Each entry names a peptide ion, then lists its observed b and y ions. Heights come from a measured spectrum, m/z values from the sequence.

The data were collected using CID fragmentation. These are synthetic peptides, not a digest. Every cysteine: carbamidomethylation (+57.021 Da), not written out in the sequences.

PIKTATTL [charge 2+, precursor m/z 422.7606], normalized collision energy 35
132.1019 | 5 y(1)
211.1441 | 19 b(2)
233.1496 | 20 y(2)
256.1656 | 2 b(5) 2+
317.6921 | 3 y(6) 2+
334.1973 | 12 y(3)
339.2391 | 85 b(3)
357.2133 | 22 b(7) 2+
405.2344 | 65 y(4)
440.2867 | 3 b(4)
506.2820 | 6 y(5)
511.3239 | 7 b(5)
612.3715 | 21 b(6)
634.3770 | 100 y(6)
713.4192 | 18 b(7)
747.4611 | 21 y(7)

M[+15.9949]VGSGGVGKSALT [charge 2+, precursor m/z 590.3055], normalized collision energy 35
233.1496 | 6 y(2)
247.1111 | 10 b(2)
304.1326 | 4 b(3)
391.1646 | 6 b(4)
438.7158 | 4 b(10) 2+
448.1860 | 4 b(5)
467.2536 | 10 y(11) 2+
474.2344 | 21 b(11) 2+
505.2075 | 6 b(6)
516.7878 | 25 y(12) 2+
519.3137 | 8 y(5)
530.7764 | 100 b(12) 2+
576.3351 | 17 y(6)
604.2759 | 17 b(7)
661.2974 | 4 b(8)
675.4036 | 6 y(7)
732.4250 | 4 y(8)
789.3923 | 12 b(9)
876.4244 | 12 b(10)
933.5000 | 21 y(11)
947.4615 | 25 b(11)
1060.5455 | 6 b(12)

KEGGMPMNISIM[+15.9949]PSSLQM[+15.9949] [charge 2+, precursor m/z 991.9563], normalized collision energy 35
294.1118 | 2 y(2)
372.1878 | 1 b(4)
407.1959 | 4 y(3)
494.2279 | 4 y(4)
503.2282 | 14 b(5)
581.2599 | 2 y(5)
600.2810 | 1 b(6)
678.3127 | 92 y(6)
701.8300 | 2 b(13) 2+
731.3215 | 7 b(7)
745.3460 | 2 b(14) 2+
788.8621 | 1 b(15) 2+
825.3481 | 34 y(7)
845.3644 | 11 b(8)
909.4333 | 19 b(17) 2+
938.4322 | 7 y(8)
958.4485 | 54 b(9)
1025.4642 | 29 y(9)
1045.4805 | 7 b(10)
1138.5482 | 7 y(10)
1158.5646 | 44 b(11)
1252.5912 | 6 y(11)
1305.6000 | 100 b(12)
1383.6317 | 1 y(12)
1402.6527 | 2 b(13)
1480.6844 | 29 y(13)
1489.6848 | 7 b(14)
1576.7168 | 5 b(15)
1611.7250 | 1 y(14)
1668.7463 | 2 y(15)
1689.8009 | 15 b(16)
1725.7678 | 2 y(16)
1817.8595 | 1 b(17)

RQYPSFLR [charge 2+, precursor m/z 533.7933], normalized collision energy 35
175.1190 | 40 y(1)
261.6554 | 3 y(4) 2+
285.1670 | 7 b(2)
288.2030 | 6 y(2)
310.1818 | 4 y(5) 2+
316.6612 | 2 b(5) 2+
390.1954 | 4 b(6) 2+
391.7134 | 2 y(6) 2+
435.2714 | 10 y(3)
446.7374 | 13 b(7) 2+
448.2303 | 31 b(3)
455.7427 | 8 y(7) 2+
522.3035 | 29 y(4)
545.2831 | 6 b(4)
619.3562 | 40 y(5)
632.3151 | 23 b(5)
779.3835 | 70 b(6)
782.4196 | 52 y(6)
892.4676 | 100 b(7)
910.4781 | 65 y(7)

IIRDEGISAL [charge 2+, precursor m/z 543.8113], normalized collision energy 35
203.1390 | 13 y(2)
227.1754 | 5 b(2)
290.1711 | 28 y(3)
342.6874 | 1 b(6) 2+
383.2765 | 5 b(3)
399.2294 | 4 b(7) 2+
403.2551 | 3 y(4)
430.7273 | 4 y(8) 2+
442.7455 | 11 b(8) 2+
460.2766 | 11 y(5)
478.2640 | 100 b(9) 2+
487.2693 | 9 y(9) 2+
498.3035 | 6 b(4)
589.3192 | 2 y(6)
627.3461 | 8 b(5)
684.3675 | 5 b(6)
704.3461 | 3 y(7)
797.4516 | 93 b(7)
860.4472 | 13 y(8)
884.4836 | 32 b(8)
955.5208 | 25 b(9)
973.5313 | 2 y(9)

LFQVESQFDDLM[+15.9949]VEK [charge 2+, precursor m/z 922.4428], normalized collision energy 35
276.1554 | 7 y(2)
375.2238 | 13 y(3)
389.2183 | 24 b(3)
488.2867 | 11 b(4)
506.7364 | 3 y(8) 2+
522.2592 | 27 y(4)
614.2817 | 4 y(10) 2+
617.3293 | 62 b(5)
635.3433 | 18 y(5)
678.8030 | 2 y(11) 2+
704.3614 | 12 b(6)
728.3372 | 6 y(12) 2+
750.3702 | 20 y(6)
792.3665 | 34 y(13) 2+
832.4199 | 22 b(7)
865.3972 | 47 y(7)
979.4883 | 18 b(8)
1012.4656 | 61 y(8)
1094.5153 | 11 b(9)
1140.5242 | 26 y(9)
1209.5422 | 13 b(10)
1227.5562 | 100 y(10)
1322.6263 | 14 b(11)
1356.5988 | 47 y(11)
1455.6672 | 25 y(12)
1469.6617 | 15 b(12)
1568.7301 | 17 b(13)
1697.7727 | 13 b(14)